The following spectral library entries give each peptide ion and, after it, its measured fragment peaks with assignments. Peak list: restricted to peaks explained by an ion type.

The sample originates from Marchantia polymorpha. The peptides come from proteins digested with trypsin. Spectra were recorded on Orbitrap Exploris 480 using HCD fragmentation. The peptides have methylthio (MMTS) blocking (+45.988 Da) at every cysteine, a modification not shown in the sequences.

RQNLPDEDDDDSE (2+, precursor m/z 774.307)
130.050   7 <y1-H2O>, 148.060   30 <y1>, 175.071   4 <internal DS-CO>, 185.055   3 <internal DS-H2O>, 203.066   9 <internal DS>, 213.087   9 <internal PD>,
217.082   13 <y2-H2O>, 231.061   10 <internal DD>, 235.092   35 <y2>, 245.076   2 <internal DE>, 285.166   6 <b2>, 318.093   3 <internal DDS>,
332.109   6 <y3-H2O>, 342.129   7 <internal PDE>, 346.088   8 <internal DDD>, 350.118   2 <y3>, 371.215   3 <a3>, 382.182   3 <b3-NH3>,
399.209   18 <b3>, 433.119   2 <internal DDDS>, 457.156   13 <internal PDED>, 461.114   4 <internal DDDD>, 484.298   69 <a4>, 512.293   100 <b4>,
572.185   11 <internal PDEDD>, 609.346   3 <b5>, 677.189   3 <y6-H2O>, 687.212   13 <internal PDEDDD>, 707.345   5 <b6-NH3>, 724.373   33 <b6>,
825.420   5 <a7>, 853.415   20 <b7>, 951.419   3 <b8-NH3>, 968.442   21 <b8>, 1018.310   7 <y9-H2O>, 1036.321   14 <y9>,
1066.440   3 <b9-NH3>, 1083.468   17 <b9>, 1181.467   3 <b10-NH3>, 1198.496   20 <b10>, 1295.512   2 <b11-H2O>, 1296.500   5 <b11-NH3>,
1313.522   39 <b11>, 1382.547   4 <b12-H2O>, 1400.554   4 <b12>
Confidence: 0.99

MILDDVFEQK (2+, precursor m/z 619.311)
120.081   8 <imm. F>, 129.102   5 <y1-H2O>, 130.086   2 <y1-NH3>, 147.112   4 <y1>, 201.123   4 <internal LD-CO>, 217.137   100 <a2>,
229.118   2 <internal LD>, 245.132   20 <b2>, 247.144   2 <internal VF>, 249.124   2 <internal FE-CO>, 257.160   5 <y2-H2O>, 258.108   1 <internal EQ>,
258.144   9 <y2-NH3>, 275.171   9 <y2>, 277.118   5 <internal FE>, 330.129   5 <internal DDV>, 344.144   8 <internal LDD>, 362.171   1 <internal DVF>,
386.203   8 <y3-H2O>, 404.213   6 <y3>, 405.177   3 <internal FEQ>, 443.213   3 <internal LDDV>, 477.196   3 <internal DDVF>, 491.212   2 <internal DVFE>,
534.255   2 <y4-NH3>, 551.281   13 <y4>, 650.350   7 <y5>, 765.377   8 <y6>, 880.404   16 <y7>, 975.478   1 <y8-H2O>,
976.466   2 <y8-NH3>, 993.488   32 <y8>, 1106.571   4 <y9>
Confidence: 0.99

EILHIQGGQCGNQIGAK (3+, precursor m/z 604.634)
129.066   27 <internal GA>, 129.102   31 <y1-H2O>, 130.086   20 <y1-NH3>, 147.113   42 <y1>, 172.072   8 <internal GN>, 186.087   17 <internal QG>,
215.139   68 <a2>, 218.150   21 <y2>, 223.155   19 <internal LH-CO>, 225.124   12 <b2-H2O>, 242.150   9 <internal IQ>, 243.109   25 <internal NQ>,
243.133   11 <b2>, 251.150   47 <internal LH>, 275.171   100 <y3>, 300.130   15 <internal GNQ>, 321.068   9 <internal CGN>, 358.708   15 <b6-H2O(2+)>,
364.234   18 <internal ILH>, 379.208   14 <internal HIQ>, 387.218   24 <b7-H2O(2+)>, 388.255   46 <y4>, 449.126   17 <internal QCGN>, 465.281   14 <a4>,
475.265   84 <b4-H2O>, 492.296   11 <internal LHIQ>, 493.279   34 <b4>, 499.285   16 <y5-NH3>, 516.312   17 <y5>, 588.349   46 <b5-H2O>,
613.328   7 <y6-NH3>, 630.356   30 <y6>, 670.353   9 <y7-NH3>, 687.377   93 <y7>, 716.408   47 <b6-H2O>, 734.419   20 <b6>,
773.428   21 <b7-H2O>, 819.350   11 <y8-NH3>, 830.452   31 <b8-H2O>, 836.374   96 <y8>, 848.461   26 <b8>, 947.402   17 <y9-NH3>,
958.509   15 <b9-H2O>, 976.519   18 <b9>, 1061.445   8 <y11-NH3>, 1078.474   11 <y11>
Confidence: 0.99

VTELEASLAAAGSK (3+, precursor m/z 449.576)
129.102   24 <y1-H2O>, 130.086   9 <y1-NH3>, 143.081   16 <internal AA>, 147.113   23 <y1>, 157.133   7 <internal LA-CO>, 173.128   34 <a2>,
183.113   12 <b2-H2O>, 185.128   7 <internal LA>, 201.087   5 <internal EA>, 201.123   21 <b2>, 203.103   10 <internal TE-CO>, 213.086   4 <internal TE-H2O>,
215.138   18 <internal EL-CO>, 216.134   7 <y2-H2O>, 225.123   6 <internal EL-H2O>, 231.097   17 <internal TE>, 234.145   16 <y2>, 243.133   14 <internal EL>,
273.156   6 <y3-H2O>, 287.135   5 <internal AAGS>, 291.166   41 <y3>, 312.155   16 <b3-H2O>, 314.171   5 <internal LEA>, 330.165   14 <b3>,
344.182   6 <y8-NH3(2+)>, 362.203   50 <y4>, 415.226   5 <y5-H2O>, 433.240   69 <y5>, 443.250   7 <b4>, 473.223   7 <internal TELE>,
504.277   100 <y6>, 572.290   10 <b5>, 617.360   23 <y7>, 625.315   5 <b6-H2O>, 643.330   6 <b6>, 704.392   14 <y8>,
712.351   9 <b7-H2O>, 775.428   9 <y9>, 904.475   7 <y10>
Confidence: 0.99